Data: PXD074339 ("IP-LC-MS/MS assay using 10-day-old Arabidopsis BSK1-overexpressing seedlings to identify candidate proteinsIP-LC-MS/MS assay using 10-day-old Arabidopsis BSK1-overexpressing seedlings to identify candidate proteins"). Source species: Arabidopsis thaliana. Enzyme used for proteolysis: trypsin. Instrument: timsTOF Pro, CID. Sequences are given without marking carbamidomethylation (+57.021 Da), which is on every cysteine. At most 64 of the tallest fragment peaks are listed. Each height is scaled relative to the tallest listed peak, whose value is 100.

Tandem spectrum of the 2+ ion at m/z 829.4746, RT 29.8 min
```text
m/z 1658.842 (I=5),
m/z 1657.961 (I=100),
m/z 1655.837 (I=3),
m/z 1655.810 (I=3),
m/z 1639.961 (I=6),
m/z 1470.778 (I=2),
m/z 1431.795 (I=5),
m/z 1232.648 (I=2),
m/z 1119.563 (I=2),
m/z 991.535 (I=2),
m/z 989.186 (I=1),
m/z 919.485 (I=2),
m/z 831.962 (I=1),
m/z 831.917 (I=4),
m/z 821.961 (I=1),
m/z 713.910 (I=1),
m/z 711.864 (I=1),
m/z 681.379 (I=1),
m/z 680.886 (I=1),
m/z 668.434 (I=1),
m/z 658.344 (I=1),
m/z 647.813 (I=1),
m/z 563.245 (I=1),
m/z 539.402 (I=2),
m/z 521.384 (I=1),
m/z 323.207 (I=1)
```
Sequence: LLAKLEAEKVDVDSK (confidence 0.90)
Bond coverage: 6 of 14; Observed mass: 1656.935 Da
Fragment assignments: precursor (1657.961), y13 (1431.795), y11 (1232.648), b5 (539.402), y8 (919.485), y10 (1119.563), b5-18 (521.384), y12(2+) (680.886), b6 (668.434)